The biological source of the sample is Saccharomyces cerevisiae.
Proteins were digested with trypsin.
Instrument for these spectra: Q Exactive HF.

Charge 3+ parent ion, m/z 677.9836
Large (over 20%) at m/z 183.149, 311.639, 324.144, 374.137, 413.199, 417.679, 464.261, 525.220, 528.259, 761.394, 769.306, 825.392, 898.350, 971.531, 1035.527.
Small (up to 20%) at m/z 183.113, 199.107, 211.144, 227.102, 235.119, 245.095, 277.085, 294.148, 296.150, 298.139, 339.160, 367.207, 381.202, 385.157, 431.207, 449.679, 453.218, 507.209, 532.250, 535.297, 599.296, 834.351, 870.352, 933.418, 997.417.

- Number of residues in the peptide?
  It has 17 residues.

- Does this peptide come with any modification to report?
  Yes, as follows: oxidation on M6 and oxidation on M16.

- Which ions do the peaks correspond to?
  - y2, 294.148
- y3, 431.207
- y4, 528.259
- y5, 599.296
- y7, 825.392
- y7²⁺, 413.199
- y9, 1035.527
- b2, 324.144
- b4, 525.220
- b5²⁺, 311.639
- b6, 769.306
- b6²⁺, 385.157
- b7, 898.350
- b7²⁺, 449.679
- b8, 997.417
- y3-CH4SO, 367.207
- y4-CH4SO, 464.261
- y5-CH4SO, 535.297
- y7-CH4SO, 761.394
- y7-CH4SO²⁺, 381.202
- y9-CH4SO, 971.531
- b4-H2O, 507.209
- b7-CH4SO, 834.351
- b8-CH4SO, 933.418
- a2, 296.150
- a7, 870.352
- internal PL-CO, 183.149
- internal PE-CO, 199.107
- internal PL, 211.144
- internal PE, 227.102
- internal PH, 235.119
- internal PM[+15.9949], 245.095
- internal M[+15.9949]E, 277.085
- internal PEA, 298.139
- internal PM[+15.9949]E, 374.137
- internal PEAPH, 532.250

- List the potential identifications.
  HWSNPM[+15.9949]EVPLPEAPHM[+15.9949]K
Chance of being right: 0.99

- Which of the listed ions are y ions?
  y2, y3, y4, y5, y7 and y9.